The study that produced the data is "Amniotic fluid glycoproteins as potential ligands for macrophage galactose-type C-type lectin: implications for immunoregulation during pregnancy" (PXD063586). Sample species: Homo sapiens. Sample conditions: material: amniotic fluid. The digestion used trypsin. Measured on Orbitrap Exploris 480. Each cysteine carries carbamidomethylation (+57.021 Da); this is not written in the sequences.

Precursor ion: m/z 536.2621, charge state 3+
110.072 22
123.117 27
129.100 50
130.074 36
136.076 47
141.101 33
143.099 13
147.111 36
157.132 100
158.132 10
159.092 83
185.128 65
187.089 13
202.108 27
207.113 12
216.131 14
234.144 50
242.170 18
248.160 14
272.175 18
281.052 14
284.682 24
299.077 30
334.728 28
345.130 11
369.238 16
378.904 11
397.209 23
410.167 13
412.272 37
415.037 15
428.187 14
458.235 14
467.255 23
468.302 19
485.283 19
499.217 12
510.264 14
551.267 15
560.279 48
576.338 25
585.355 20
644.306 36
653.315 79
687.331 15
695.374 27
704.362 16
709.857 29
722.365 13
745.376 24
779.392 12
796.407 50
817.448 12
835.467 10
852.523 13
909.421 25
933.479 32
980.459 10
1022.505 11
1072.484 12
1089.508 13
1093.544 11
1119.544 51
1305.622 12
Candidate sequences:
1. [Delta:H(2)C(2)]-SGSSTASWIQNVDTK (35%)
Fragment ions: y1 (147.111), Imm-W (159.092), y2 (248.160), b6-H2O (499.217), y6-NH3 (687.331), y6 (704.362), y13-H2O++ (709.857), y7 (817.448)